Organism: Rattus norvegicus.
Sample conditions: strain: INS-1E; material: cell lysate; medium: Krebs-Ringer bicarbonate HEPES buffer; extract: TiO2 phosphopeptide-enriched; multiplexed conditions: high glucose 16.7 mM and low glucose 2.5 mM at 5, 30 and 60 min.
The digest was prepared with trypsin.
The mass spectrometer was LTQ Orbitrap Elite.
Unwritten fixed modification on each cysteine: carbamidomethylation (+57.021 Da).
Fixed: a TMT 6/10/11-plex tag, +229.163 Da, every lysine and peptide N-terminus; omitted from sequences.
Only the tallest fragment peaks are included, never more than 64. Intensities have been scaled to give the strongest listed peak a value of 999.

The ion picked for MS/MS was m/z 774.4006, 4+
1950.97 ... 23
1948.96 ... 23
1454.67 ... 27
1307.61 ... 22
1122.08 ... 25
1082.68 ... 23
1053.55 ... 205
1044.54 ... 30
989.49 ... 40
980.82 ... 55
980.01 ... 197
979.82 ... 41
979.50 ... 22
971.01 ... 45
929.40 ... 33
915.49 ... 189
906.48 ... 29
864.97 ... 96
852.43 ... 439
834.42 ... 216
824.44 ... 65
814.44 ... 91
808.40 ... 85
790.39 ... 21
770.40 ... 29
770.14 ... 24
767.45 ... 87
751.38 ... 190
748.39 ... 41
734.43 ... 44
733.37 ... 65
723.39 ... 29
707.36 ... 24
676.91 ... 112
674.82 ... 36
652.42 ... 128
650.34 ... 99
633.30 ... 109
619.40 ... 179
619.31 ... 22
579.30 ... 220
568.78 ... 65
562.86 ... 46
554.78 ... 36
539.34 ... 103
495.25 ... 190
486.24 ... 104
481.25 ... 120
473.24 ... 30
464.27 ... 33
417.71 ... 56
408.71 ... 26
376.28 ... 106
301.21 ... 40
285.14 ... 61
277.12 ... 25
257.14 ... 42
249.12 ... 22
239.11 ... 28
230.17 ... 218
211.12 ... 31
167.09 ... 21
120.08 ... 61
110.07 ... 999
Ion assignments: 376.28 = y1 +K | 539.34 = y2 +Y | 652.42 = y3 +I | 767.45 = y4 +D | 562.86 = y5(2+) +K | 619.40 = y6(2+) +I | 676.91 = y7(2+) +D | 734.43 = y8(2+) +D | 814.44 = y9(2+) +C | 864.97 = y10(2+) +T | 915.49 = y11(2+) +T | 980.01 = y12(2+) +E | 1053.55 = y13(2+) +F | 1122.08 = y14(2+) +H | 748.39 = y14(3+) | 301.21 = b1 +A | 464.27 = b2 +Y | 579.30 = b3 +D | 650.34 = b4 +A | 751.38 = b5 +T | 852.43 = b6 +T | 989.49 = b7 +H | 495.25 = b7(2+) | 568.78 = b8(2+) +F | 633.30 = b9(2+) +E | 929.40 = b14(2+) | 906.48 = y11-H2O(2+) | 971.01 = y12-H2O(2+) | 1044.54 = y13-H2O(2+) | 733.37 = b5-H2O | 834.42 = b6-H2O | 486.24 = b7-H2O(2+) | 674.82 = b10-H2O(2+) | 723.39 = a5 | 824.44 = a6 | 770.14 = precursor-NH3(4+) | 211.12 = int(TH-CO) | 239.11 = int(TH) | 249.12 = int(FE-CO) | 257.14 = int(HF-CO) | 277.12 = int(FE) | 285.14 = int(HF) | 110.07 = Imm-H | 120.08 = Imm-F | 230.17 = whole tag | 770.40 = precursor-NH3(4+) isotope
Sequence: AYDATTHFETTCDDIKDIYK (confidence 0.99)
PTMs: only the fixed ones
Calculated mass: 3093.5574 Da
Precursor error: +5.1 ppm
Protein: Rab GDP dissociation inhibitor beta (Gdi2, P50399)
Species: Rattus norvegicus
Precursor neutral mass: 3093.573 Da